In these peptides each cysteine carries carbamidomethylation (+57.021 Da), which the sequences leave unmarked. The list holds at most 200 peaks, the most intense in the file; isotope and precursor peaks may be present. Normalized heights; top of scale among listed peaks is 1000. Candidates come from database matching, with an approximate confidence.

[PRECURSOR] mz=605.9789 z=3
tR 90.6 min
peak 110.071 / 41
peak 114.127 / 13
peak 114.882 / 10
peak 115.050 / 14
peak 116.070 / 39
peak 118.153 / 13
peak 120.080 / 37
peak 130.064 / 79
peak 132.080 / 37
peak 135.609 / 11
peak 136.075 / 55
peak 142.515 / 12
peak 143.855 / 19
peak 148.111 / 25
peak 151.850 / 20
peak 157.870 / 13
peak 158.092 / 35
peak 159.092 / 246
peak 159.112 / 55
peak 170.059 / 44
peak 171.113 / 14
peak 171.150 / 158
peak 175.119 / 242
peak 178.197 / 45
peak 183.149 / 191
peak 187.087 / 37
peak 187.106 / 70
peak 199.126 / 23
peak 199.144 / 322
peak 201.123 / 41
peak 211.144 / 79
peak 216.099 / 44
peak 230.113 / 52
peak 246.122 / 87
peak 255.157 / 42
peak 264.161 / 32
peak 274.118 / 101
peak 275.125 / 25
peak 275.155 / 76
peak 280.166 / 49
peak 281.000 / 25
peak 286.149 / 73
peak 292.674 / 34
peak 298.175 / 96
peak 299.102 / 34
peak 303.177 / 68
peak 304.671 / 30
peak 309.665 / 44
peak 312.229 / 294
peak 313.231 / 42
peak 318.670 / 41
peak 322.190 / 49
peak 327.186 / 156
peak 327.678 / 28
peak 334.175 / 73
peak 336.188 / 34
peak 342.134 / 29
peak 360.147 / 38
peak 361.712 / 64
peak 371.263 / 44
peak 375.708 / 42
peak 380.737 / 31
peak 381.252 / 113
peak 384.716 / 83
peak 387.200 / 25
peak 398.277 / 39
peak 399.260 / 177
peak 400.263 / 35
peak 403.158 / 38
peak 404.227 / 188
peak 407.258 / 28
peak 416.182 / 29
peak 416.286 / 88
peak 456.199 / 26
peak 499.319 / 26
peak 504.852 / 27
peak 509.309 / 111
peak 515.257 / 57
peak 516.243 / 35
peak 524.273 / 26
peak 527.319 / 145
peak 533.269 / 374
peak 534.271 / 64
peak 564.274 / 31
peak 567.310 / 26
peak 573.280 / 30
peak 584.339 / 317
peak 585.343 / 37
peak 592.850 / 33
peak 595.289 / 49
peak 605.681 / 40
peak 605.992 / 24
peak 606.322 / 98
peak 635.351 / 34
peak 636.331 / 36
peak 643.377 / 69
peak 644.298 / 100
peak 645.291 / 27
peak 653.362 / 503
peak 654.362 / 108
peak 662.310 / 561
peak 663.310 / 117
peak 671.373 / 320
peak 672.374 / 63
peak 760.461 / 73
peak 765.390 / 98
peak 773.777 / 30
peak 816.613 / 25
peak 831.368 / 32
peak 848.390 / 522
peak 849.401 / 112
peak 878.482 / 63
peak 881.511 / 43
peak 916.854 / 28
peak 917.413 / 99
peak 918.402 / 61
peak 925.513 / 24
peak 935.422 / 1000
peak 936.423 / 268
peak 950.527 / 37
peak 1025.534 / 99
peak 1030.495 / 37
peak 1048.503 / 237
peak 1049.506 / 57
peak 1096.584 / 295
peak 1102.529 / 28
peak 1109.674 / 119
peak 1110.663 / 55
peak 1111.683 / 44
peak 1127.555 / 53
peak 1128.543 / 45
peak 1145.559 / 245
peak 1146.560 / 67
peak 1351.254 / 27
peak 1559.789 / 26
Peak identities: [(175.119, "y1"), (303.177, "y2"), (404.227, "y3"), (533.269, "y4"), (662.310, "y5"), (848.390, "y6"), (935.422, "y7"), (1048.503, "y8"), (1145.559, "y9"), (573.280, "y9^2+"), (199.144, "b2"), (312.229, "b3"), (399.260, "b4"), (527.319, "b5"), (584.339, "b6"), (671.373, "b7"), (881.511, "b9"), (158.092, "y1-NH3"), (286.149, "y2-NH3"), (387.200, "y3-NH3"), (515.257, "y4-H2O"), (516.243, "y4-NH3"), (644.298, "y5-H2O"), (831.368, "y6-NH3"), (416.182, "y6-NH3^2+"), (917.413, "y7-H2O"), (918.402, "y7-NH3"), (1030.495, "y8-H2O"), (1127.555, "y9-H2O"), (564.274, "y9-H2O^2+"), (381.252, "b4-H2O"), (509.309, "b5-H2O"), (567.310, "b6-NH3"), (653.362, "b7-H2O"), (950.527, "b10-H2O"), (171.150, "a2"), (371.263, "a4"), (643.377, "a7"), (183.149, "internal PL-CO"), (201.123, "internal LS"), (211.144, "internal PL"), (216.099, "internal SQ"), (230.113, "internal TQ"), (246.122, "internal SW-CO"), (274.118, "internal SW"), (280.166, "internal SPL-H2O"), (298.175, "internal SPL"), (403.158, "internal SWE"), (159.092, "imm. W"), (275.125, "internal SW 13C"), (313.231, "b3 13C"), (400.263, "b4 13C"), (534.271, "y4 13C"), (585.343, "b6 13C"), (654.362, "b7-H2O 13C"), (663.310, "y5 13C"), (672.374, "b7 13C"), (936.423, "y7 13C"), (1049.506, "y8 13C"), (1146.560, "y9 13C")]
Possible peptides:
1) [+28.0313]-GLLSQGSPLSWEETQR - good
PTMs: dimethylation on the N-terminus
Elemental formula: C79H126N22O27
Share of listed intensity explained: 71%
Bonds covered: 14 of 15
Order not shown by the fragments: G1-L2

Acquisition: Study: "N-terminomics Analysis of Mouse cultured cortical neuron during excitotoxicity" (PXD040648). The material is from Mus musculus. The study asks which neuronal proteins are proteolytically processed during glutamate-induced excitotoxicity, using N-terminomics (TAILS) on cultured mouse cortical neurons. Untreated neurons and neurons treated with 100 µM glutamate, with or without 20 µM calpeptin, for 30 or 240 min were differentially dimethyl-labelled and combined 1:1, in three biological replicates. These runs appear to be fractions of a calpeptin plus glutamate, 240 min, replicate 3 mix. RIPA lysates, acetone precipitation, reduction/alkylation, light/heavy formaldehyde dimethylation, 1:1 mixing, trypsin digestion, polyglycerol-aldehyde negative selection of N-terminal peptides (TAILS), SDB-RPS desalting, fractionation, LC-MS/MS on LTQ-Orbitrap. Proteins were subjected to digestion with trypsin. Run on LTQ Orbitrap, fragmented with HCD.